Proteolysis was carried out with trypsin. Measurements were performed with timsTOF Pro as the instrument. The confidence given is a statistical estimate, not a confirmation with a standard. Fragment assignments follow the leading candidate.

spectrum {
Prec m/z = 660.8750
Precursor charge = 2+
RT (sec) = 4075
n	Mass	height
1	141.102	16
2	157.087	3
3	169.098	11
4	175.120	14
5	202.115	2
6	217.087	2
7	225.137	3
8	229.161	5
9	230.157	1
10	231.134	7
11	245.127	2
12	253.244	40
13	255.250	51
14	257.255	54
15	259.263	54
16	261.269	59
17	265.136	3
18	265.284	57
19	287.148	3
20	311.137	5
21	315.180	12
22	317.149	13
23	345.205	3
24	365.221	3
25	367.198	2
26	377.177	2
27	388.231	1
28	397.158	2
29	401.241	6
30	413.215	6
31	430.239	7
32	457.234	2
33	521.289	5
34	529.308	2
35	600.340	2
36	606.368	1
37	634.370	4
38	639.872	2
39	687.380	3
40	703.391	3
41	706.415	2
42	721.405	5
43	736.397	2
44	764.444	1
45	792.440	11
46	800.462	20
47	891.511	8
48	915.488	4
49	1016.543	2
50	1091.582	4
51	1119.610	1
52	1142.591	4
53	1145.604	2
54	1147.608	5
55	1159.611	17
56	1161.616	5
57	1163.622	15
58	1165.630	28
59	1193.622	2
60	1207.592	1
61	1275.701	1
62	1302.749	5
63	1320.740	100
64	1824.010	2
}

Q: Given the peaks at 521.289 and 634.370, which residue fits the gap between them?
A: Subtraction gives 113.081, which matches the residue mass of leucine or isoleucine (L/I) (113.084).

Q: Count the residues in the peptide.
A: It contains 10 residues.

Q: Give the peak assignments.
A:
175.120	y1
430.239	y4
529.308	y5
600.340	y6
687.380	y7
800.462	y8
915.488	y9
521.289	b2
634.370	b3
721.405	b4
792.440	b5
891.511	b6
245.127	y2-NH3
315.180	y3-H2O
413.215	y4-NH3
703.391	b4-H2O
764.444	a5
1320.740	precursor

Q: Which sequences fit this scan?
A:
1. [TMTpro]-TDLSAVPASR | almost certain, 99%

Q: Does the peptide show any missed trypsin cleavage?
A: Zero.